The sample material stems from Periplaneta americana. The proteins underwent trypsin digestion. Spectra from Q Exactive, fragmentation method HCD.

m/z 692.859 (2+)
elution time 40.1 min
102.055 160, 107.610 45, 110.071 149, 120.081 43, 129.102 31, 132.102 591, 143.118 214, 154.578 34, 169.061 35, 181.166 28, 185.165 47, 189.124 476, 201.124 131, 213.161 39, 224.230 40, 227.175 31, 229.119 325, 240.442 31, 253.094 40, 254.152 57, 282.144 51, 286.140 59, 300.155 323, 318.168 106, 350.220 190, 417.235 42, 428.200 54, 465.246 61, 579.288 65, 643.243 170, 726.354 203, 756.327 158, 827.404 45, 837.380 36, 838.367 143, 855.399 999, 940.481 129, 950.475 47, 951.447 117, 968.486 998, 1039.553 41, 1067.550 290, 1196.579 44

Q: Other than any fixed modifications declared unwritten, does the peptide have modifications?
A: Negative.

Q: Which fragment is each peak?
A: 132.102 = y1, 189.124 = y2, 318.168 = y3, 417.235 = y4, 213.161 = b2, 350.220 = b3, 465.246 = b4, 579.288 = b5, 726.354 = b6, 855.399 = b7, 428.200 = b7 2+, 968.486 = b8, 1067.550 = b9, 300.155 = y3-H2O, 838.367 = b7-NH3, 950.475 = b8-H2O, 185.165 = a2, 827.404 = a7, 1039.553 = a9, 201.124 = internal VE-CO, 229.119 = internal VE, 253.094 = internal HD, 286.140 = internal VEG, 102.055 = E immonium, 110.071 = H immonium, 120.081 = F immonium

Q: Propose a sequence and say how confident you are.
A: VIHDNFEIVEGL
Certainty: 0.99
Other possibilities: none

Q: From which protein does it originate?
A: Glyceraldehyde-3-phosphate dehydrogenase (A0A2P0XIF2), residues 185 to 196 (not unique: other genes encoding it, 4).

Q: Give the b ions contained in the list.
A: b2, b3, b4, b5, b6, b7, b8 and b9.

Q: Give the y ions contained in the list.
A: y1, y2, y3 and y4.

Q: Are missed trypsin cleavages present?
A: Zero missed sites.